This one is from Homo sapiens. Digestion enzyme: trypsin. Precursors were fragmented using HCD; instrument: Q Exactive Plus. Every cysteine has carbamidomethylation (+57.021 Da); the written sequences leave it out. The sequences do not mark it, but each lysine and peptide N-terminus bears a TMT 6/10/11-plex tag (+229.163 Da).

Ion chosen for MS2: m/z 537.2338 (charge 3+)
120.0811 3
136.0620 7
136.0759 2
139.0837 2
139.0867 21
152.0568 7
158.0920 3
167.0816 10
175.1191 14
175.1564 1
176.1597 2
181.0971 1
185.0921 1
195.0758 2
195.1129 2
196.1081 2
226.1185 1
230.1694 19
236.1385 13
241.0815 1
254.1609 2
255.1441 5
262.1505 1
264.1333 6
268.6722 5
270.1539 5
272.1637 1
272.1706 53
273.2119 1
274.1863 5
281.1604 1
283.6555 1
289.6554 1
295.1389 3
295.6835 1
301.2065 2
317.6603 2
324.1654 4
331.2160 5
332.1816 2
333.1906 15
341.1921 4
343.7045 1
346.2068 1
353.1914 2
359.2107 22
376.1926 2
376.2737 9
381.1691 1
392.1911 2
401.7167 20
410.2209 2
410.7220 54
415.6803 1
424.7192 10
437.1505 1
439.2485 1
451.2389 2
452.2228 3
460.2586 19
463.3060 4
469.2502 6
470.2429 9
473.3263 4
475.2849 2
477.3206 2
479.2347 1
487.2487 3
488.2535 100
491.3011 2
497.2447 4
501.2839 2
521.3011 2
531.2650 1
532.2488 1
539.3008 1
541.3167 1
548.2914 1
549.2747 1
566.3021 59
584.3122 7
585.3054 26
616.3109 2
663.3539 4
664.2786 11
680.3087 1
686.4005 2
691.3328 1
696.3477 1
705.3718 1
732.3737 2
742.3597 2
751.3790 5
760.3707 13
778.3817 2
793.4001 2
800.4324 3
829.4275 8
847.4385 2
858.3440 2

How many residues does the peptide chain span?
11 residues long.

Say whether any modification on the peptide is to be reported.
Yes, the peptide has phosphorylation on S5 and phosphorylation on S9.

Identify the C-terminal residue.
Arginine, symbol R.

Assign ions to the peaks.
- y1-NH3, 158.09
- y1, 175.12
- internal PP, 195.11
- internal PQ, 226.12
- intact tag, 230.17
- y2-H2O, 254.16
- y2-NH3, 255.14
- y2, 272.17
- y5-H3PO4^2, 283.66
- a1, 331.22
- y6-H3PO4^2, 332.18
- y3-H3PO4, 341.19
- b1, 359.21
- y6^2, 381.17
- y7-H3PO4^2, 415.68
- a2, 460.26
- y4-H3PO4, 469.25
- b2-H2O, 470.24
- b2, 488.25
- y5-H3PO4, 566.30
- b3, 585.31
- y6-H3PO4, 663.35
- y5, 664.28
- b5-H3PO4, 751.38

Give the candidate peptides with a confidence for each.
EEPPS(+79.97)PPQS(+79.97)PR
Reliability: 99%

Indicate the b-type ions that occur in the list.
b1, b2 and b3.

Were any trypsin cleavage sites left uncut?
It has none.

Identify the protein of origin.
Heat shock factor protein 1 (HSF1, Q00613), residues 299 to 309.